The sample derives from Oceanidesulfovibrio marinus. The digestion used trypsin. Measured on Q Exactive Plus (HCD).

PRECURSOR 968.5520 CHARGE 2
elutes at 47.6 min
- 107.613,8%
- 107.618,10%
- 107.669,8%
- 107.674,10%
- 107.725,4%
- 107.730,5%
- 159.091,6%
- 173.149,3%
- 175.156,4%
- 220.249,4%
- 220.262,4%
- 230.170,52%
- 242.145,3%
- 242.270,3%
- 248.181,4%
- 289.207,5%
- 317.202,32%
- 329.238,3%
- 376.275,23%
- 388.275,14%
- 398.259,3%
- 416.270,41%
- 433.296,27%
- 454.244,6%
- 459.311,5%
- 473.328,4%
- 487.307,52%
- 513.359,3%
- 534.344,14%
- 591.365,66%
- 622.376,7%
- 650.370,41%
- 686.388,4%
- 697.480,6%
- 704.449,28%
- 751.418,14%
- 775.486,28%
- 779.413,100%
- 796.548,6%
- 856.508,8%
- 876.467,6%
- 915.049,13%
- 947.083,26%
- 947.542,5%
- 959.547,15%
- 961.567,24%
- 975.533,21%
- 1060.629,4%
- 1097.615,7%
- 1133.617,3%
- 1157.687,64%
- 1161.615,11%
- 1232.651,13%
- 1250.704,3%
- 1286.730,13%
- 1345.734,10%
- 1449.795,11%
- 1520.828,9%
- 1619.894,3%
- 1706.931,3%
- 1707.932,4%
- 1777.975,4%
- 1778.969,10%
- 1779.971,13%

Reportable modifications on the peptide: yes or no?
Yes, it has a TMT 6/10/11-plex tag on the N-terminus and a TMT 6/10/11-plex tag on K14.

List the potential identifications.
[TMT6plex]-SVAYEPVWAIGTGK[TMT6plex]
Reliability: secure, 99%

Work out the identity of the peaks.
- Imm-W, 159.091
- intact tag, 230.170
- a1+, 289.207
- b1+, 317.202
- y1+, 376.275
- a2+, 388.275
- b2-H2O+, 398.259
- b2+, 416.270
- y2+, 433.296
- int. PVWA, 454.244
- a3+, 459.311
- b3+, 487.307
- y3+, 534.344
- y4+, 591.365
- a4+, 622.376
- b4+, 650.370
- y5+, 704.449
- a5+, 751.418
- y6+, 775.486
- b5+, 779.413
- b6+, 876.467
- a7+, 947.542
- precursor-H2O++, 959.547
- y7+, 961.567
- b7+, 975.533
- y8+, 1060.629
- a8+, 1133.617
- y9+, 1157.687
- b8+, 1161.615
- b9+, 1232.651
- y10+, 1286.730
- b10+, 1345.734
- y11+, 1449.795
- y12+, 1520.828
- y13+, 1619.894

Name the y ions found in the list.
y1, y2, y3, y4, y5, y6, y7, y8, y9, y10, y11, y12 and y13.

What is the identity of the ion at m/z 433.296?
m/z: 433.296 | Ion: y2+ | Description: the last 2 residues (GK), charge 1+